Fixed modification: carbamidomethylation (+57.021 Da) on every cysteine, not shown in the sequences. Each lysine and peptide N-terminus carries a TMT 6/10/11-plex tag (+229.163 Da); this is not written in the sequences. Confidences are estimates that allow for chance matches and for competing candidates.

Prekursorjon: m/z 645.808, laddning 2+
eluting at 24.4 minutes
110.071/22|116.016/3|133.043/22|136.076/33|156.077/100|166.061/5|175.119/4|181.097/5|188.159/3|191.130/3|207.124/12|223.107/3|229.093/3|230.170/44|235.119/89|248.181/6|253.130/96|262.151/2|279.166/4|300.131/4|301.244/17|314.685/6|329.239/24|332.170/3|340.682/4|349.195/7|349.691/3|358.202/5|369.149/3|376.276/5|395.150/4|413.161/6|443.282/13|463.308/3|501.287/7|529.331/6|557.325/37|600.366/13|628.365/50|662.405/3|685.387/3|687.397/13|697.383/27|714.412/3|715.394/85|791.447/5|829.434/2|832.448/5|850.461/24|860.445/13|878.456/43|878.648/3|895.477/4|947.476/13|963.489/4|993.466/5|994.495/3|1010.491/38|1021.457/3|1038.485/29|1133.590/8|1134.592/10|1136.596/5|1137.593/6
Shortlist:
1. VNNASYCPH - 99%
Modifications: only the fixed ones
Intensity explained: 83%
Measured neutral mass: 1289.601 Da
Residues whose order the peaks leave open: none
Fragment assignments:
* 110.071 = imm(H)
* 133.043 = imm(C(cam))
* 136.076 = imm(Y)
* 156.077 = y1
* 229.093 = internal-NN
* 230.170 = cleaved tag
* 235.119 = y2-H2O
* 253.130 = y2
* 300.131 = internal-NNA
* 301.244 = a1
* 329.239 = b1
* 395.150 = y3-H2O
* 413.161 = y3
* 443.282 = b2
* 529.331 = a3
* 557.325 = b3
* 600.366 = a4
* 628.365 = b4
* 687.397 = a5
* 697.383 = b5-H2O
* 715.394 = b5
* 850.461 = a6
* 860.445 = b6-H2O
* 878.456 = b6
* 1010.491 = a7
* 1021.457 = b7-NH3
* 1038.485 = b7

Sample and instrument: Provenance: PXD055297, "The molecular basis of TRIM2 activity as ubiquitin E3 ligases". Species listed for the study: Homo sapiens and Mus musculus. The sample: method: TMT isobaric labelling, high pH reversed-phase fractionation, nanoLC-MS/MS DDA; fraction: fraction 7. Digest: trypsin. The fragmentation method was HCD.